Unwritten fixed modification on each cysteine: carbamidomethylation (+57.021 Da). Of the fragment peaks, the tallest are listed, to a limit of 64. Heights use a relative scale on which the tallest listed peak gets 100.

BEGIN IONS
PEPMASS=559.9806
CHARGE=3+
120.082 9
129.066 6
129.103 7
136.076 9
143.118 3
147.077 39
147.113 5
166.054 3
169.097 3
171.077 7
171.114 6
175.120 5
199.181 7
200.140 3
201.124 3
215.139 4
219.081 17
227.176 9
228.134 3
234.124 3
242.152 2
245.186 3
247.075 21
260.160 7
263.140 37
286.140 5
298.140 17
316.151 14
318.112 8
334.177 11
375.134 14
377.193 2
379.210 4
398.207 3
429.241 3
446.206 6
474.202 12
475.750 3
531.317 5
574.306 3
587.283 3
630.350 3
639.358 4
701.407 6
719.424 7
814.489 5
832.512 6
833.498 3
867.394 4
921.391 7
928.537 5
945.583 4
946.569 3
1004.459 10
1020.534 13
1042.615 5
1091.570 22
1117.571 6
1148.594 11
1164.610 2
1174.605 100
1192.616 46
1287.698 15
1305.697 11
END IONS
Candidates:
  DMAGVLKPHAATLLIGA: 99%
Calculated monoisotopic mass: 1676.9284 Da
Precursor error: -5.0 ppm
Share of listed intensity explained: 60%
Backbone bonds with an ion: 11 of 16
Source protein: Pyruvate carboxylase (SMACR_05967, A0A8S8ZUM7)
Measured neutral mass: 1676.920 Da
Stretches of unproven order: D1-M2, K7-A10, G16-A17
Peak identities: 129.066 (y2-H2O) | 143.118 (IG-CO internal) | 147.077 (y2) | 171.114 (IG internal) | 199.181 (LL-CO internal) | 215.139 (TL internal) | 219.081 (a2) | 227.176 (LL internal) | 228.134 (AGV internal) | 242.152 (y3-H2O) | 247.075 (b2) | 260.160 (y3) | 318.112 (b3) | 375.134 (b4) | 377.193 (PHAA internal) | 398.207 (b8-NH3++) | 446.206 (a5) | 474.202 (b5) | 587.283 (b6) | 1020.534 (b10) | 1091.570 (b11) | 1174.605 (b12-H2O) | 1192.616 (b12) | 1287.698 (b13-H2O) | 1305.697 (b13)

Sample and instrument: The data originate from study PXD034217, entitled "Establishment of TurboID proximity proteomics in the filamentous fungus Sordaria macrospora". The sample under study is from Sordaria macrospora. Conditions of this sample: material: mycelium; medium: Sordaria Westergaard's medium with 50 nM biotin and 40 mg/L arginine; time: 4 days growth; treatment: biotin boost 10 µM, 30 min; extract: biotin affinity purification (Strep-Tactin). The protease here was trypsin. Acquisition instrument: Q Exactive HF. Processing: isotope clusters collapsed and converted to charge 1; other peaks left as measured.